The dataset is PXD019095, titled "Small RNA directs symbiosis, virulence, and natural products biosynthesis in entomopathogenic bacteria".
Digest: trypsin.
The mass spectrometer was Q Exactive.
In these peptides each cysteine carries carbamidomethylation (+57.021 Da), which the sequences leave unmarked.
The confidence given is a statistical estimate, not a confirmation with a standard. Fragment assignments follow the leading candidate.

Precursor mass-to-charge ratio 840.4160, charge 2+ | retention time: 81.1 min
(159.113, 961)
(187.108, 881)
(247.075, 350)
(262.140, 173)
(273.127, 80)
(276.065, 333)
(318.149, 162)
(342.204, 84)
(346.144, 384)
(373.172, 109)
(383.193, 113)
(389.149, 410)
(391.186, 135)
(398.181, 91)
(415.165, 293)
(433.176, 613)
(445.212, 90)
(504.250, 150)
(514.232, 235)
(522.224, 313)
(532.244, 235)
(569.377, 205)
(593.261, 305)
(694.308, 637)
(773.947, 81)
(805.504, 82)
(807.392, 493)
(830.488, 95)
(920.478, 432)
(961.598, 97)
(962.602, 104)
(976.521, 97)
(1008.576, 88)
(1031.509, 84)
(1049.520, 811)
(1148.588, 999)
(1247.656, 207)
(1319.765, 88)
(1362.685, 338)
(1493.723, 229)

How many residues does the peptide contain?
It has 15 residues.

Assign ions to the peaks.
262.140 y2 +DK
391.186 y3 +E
522.224 y4 +M
593.261 y5 +A
694.308 y6 +T
807.392 y7 +I
920.478 y8 +L
1049.520 y9 +E
1148.588 y10 +V
1247.656 y11 +V
1362.685 y12 +D
1493.723 y13 +M
187.108 b2 +SV
318.149 b3 +M
433.176 b4 +D
532.244 b5 +V
373.172 y3-H2O
1031.509 y9-H2O
415.165 b4-H2O
514.232 b5-H2O
159.113 a2
504.250 a5
247.075 int MD
342.204 int VEL
346.144 int VMD
445.212 int VMDV

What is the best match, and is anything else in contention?
SVMDVVELITAMEDK (prob. 0.99)

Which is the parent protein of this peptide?
Large ribosomal subunit protein bL12 (rplL, Q7N9A5), residues 16 to 30.

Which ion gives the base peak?
The m/z 1148.588 peak is y10, meaning the last 10 residues (VELITAMEDK), charge 1+.